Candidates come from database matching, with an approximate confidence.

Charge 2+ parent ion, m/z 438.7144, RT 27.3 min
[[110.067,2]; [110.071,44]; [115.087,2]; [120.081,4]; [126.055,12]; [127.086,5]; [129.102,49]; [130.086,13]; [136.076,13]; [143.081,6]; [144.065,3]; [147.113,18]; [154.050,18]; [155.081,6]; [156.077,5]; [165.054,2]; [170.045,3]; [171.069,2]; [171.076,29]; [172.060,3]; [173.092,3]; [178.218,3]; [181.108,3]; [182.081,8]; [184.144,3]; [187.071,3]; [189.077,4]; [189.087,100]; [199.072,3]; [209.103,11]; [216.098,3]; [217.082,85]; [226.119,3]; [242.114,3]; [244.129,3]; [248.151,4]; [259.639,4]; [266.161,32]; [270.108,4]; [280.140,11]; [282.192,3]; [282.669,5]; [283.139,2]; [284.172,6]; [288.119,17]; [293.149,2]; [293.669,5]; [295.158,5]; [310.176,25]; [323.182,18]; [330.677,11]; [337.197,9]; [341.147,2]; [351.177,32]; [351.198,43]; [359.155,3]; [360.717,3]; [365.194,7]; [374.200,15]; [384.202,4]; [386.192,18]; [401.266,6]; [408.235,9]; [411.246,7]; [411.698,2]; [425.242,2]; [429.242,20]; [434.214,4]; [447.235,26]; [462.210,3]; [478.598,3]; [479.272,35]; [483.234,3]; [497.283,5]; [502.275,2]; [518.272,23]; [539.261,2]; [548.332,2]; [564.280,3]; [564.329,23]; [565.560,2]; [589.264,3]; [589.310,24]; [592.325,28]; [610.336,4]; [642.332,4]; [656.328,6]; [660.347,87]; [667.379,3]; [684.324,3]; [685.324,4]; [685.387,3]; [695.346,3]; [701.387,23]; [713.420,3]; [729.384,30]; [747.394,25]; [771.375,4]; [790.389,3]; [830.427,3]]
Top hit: SEAAAHKY 0.99
Mods: none | Theoretical neutral mass: 875.4137 Da | Share of listed intensity explained: 52% | Cleavages seen: 6 of 7 | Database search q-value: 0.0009 | Protein match: Ficolin-3 (FCN3, O75636)
Fragment assignments: {"imm H": 110.071, "int(AA-CO)": 115.087, "imm Y": 136.076, "int(AA)": 143.081, "int(AH-CO)": 181.108, "y1": 182.081, "a2": 189.087, "b2-H2O": 199.072, "int(AH)": 209.103, "b2": 217.082, "y4(2+)": 259.639, "int(HK)": 266.161, "b3-H2O": 270.108, "int(AAH)": 280.140, "b3": 288.119, "y2-NH3": 293.149, "y5(2+)": 295.158, "y2": 310.176, "y6(2+)": 330.677, "int(AHK)": 337.197, "b4-H2O": 341.147, "int(AAAH)": 351.177, "b4": 359.155, "y7-H2O(2+)": 386.192, "int(AAHK)": 408.235, "y3": 447.235, "y4": 518.272, "y5": 589.310, "y6": 660.347, "b7": 695.346, "y7-H2O": 771.375}

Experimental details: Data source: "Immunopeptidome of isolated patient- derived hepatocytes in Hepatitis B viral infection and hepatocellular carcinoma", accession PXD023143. The sample derives from Homo sapiens. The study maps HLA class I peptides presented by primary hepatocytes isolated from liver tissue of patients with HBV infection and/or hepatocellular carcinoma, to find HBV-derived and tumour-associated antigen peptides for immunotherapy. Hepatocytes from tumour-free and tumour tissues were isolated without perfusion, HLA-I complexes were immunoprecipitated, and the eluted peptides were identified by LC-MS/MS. Conditions of this sample: extract: HLA-I bound peptides (immunoprecipitation). Keep in mind that nobody digested this sample with a protease before measuring it. Instrument: Orbitrap Fusion Lumos, HCD.